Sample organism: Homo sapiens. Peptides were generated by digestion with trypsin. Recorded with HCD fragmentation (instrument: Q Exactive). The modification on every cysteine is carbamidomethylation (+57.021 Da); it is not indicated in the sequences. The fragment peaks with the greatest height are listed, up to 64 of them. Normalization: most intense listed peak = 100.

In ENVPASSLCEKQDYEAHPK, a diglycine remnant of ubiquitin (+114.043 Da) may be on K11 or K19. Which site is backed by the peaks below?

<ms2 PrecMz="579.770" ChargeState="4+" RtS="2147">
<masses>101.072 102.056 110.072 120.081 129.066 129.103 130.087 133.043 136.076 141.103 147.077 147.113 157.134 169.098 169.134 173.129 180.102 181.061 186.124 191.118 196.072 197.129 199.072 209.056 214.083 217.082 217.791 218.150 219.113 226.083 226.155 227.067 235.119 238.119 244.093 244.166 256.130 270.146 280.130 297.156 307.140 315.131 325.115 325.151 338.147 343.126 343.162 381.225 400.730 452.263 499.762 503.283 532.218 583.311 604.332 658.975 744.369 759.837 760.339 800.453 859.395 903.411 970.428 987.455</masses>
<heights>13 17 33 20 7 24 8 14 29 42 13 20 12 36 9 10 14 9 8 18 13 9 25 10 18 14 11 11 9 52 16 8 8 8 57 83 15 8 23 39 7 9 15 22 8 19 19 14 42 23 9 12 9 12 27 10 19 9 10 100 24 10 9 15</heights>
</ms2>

The site is K11: ENVPASSLCEK[+114.0429]QDYEAHPK. Supporting ion data: y2 at 244.166, y4 at 452.263 and y7 at 859.395. Fit: K11, not K19.

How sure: 99%
Fragment assignments: 244.166 [y2] | 244.093 [b2] | 226.083 [b2-H2O] | 110.072 [imm(H)] | 136.076 [imm(Y)] | 859.395 [y7] | 129.103 [y1-H2O] | 452.263 [y4] | 325.151 [b3-H2O] | 147.113 [y1] | 744.369 [y6] | 343.162 [b3] | 191.118 [y3²⁺] | 102.056 [a1] | 226.155 [y2-H2O] | 256.130 [internal PAS] | 987.455 [y8] | 381.225 [y3] | 133.043 [imm(C(cam))] | 101.072 [imm(Q)] | 760.339 [y11²⁺ M+1] | 903.411 [y14²⁺] | 759.837 [y11²⁺] | 970.428 [y8-NH3] | 532.218 [internal CEK[+114.0429]] | 338.147 [internal EAH] | 238.119 [internal PAS-H2O] | 227.067 [b2-NH3] | 130.087 [y1-NH3]